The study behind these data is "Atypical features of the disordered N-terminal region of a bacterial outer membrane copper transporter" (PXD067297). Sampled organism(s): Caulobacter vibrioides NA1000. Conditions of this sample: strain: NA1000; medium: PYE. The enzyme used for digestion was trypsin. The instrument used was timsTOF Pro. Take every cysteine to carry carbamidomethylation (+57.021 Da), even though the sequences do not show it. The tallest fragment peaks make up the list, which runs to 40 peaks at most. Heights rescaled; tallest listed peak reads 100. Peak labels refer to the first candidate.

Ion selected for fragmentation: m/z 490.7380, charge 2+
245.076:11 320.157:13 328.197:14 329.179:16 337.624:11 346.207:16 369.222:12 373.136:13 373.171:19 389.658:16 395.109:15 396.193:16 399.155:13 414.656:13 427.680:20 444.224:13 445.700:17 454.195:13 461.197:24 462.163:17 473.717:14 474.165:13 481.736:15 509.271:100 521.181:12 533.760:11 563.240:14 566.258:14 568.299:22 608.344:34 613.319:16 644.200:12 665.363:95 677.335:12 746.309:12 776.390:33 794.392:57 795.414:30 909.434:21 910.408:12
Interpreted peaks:
346.207 → y3
509.271 → y4
608.344 → y5
665.363 → y6
909.434 → y8
373.136 → b4
328.197 → y3-H2O
329.179 → y3-NH3
776.390 → y7-H2O
454.195 → b5-H2O
746.309 → b7-NH3
481.736 → precursor-H2O++
245.076 → int. DE
Candidate: ADEGVYQAK
How sure: confident
Mods: none | Calculated monoisotopic mass: 979.4611 Da | Precursor error: +0.4 ppm | Share of listed intensity explained: 46% | Cleavages seen: 5 of 8 | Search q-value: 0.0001 | Protein: Response regulator PleD (pleD, B8GZM2) | Organism: Caulobacter vibrioides | Neutral mass: 979.461 Da | Stretches of unproven order: D2-E3, Q7-K9